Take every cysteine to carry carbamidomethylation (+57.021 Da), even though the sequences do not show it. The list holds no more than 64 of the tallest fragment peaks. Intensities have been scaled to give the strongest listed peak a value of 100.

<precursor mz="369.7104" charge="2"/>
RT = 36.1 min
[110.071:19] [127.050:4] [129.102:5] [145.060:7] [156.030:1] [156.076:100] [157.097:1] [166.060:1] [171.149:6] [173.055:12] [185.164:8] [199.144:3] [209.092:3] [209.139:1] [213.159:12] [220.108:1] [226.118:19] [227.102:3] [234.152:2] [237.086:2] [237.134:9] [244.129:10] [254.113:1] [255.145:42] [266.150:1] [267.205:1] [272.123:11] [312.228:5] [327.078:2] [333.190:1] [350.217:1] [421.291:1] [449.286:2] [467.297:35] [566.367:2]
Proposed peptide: DGVVLVH - very likely, 85%; else something else - long shot, 15%
Mods: none; Theoretical neutral mass: 737.4072 Da; Mass error: -1.3 ppm; Bond coverage: 4 of 6; From protein: Dual specificity protein phosphatase 19 (DUSP19, Q8WTR2); Location: 143-149; Order taken from the database: D1-G2, V4-L5
What each peak is:
m/z 110.071: imm(H)
m/z 129.102: GV-CO internal
m/z 145.060: a2+
m/z 156.076: y1+
m/z 157.097: GV internal
m/z 171.149: VV-CO internal
m/z 173.055: b2+
m/z 185.164: VL-CO internal
m/z 199.144: VV internal
m/z 213.159: VL internal
m/z 234.152: y4++
m/z 237.134: y2-H2O+
m/z 244.129: a3+
m/z 254.113: b3-H2O+
m/z 255.145: y2+
m/z 272.123: b3+
m/z 312.228: VVL internal
m/z 350.217: y3-H2O+
m/z 449.286: y4-H2O+
m/z 467.297: y4+
m/z 566.367: y5+

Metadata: Sample origin: Homo sapiens. Acquired with HCD fragmentation.